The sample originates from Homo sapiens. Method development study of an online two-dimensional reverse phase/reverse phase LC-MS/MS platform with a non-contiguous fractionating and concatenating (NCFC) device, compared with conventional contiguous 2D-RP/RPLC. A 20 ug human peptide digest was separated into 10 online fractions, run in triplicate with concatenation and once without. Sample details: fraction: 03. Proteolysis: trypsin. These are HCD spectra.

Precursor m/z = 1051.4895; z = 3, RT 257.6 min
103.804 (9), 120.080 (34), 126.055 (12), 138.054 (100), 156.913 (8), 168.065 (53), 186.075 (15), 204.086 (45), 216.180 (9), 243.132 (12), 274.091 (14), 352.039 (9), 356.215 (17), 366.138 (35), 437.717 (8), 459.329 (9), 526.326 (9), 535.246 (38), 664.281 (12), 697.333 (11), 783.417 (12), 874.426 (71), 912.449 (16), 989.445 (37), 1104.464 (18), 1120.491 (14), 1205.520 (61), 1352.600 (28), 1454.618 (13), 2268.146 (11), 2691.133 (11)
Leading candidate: IELLQDAEPLDFNAETFTDDPLESESGR isolated at M+1
Estimated confidence: 85%
Also possible: something else (confidence 15%)
Chemical formula: C136H207N33O53
Protein match: G-protein coupled receptor-associated protein LMBRD2 (LMBRD2, Q68DH5)
Neutral mass: 3151.447 Da (M+1 peak)
Order not fixed by the main ion series: I1-E2, L4-A7, P9-T16, P21-L22, S24-R28
Peak identities: y5 = 535.246; y6 +E = 664.281; y8 +PL = 874.426; y8++ = 437.717; y9 +D = 989.445; y10 +D = 1104.464; y11 +T = 1205.520; y12 +F = 1352.600; y20++ = 1120.491; b2 +IE = 243.132; b3 +L = 356.215; b7 = 783.417; b8 +E = 912.449; F immonium = 120.080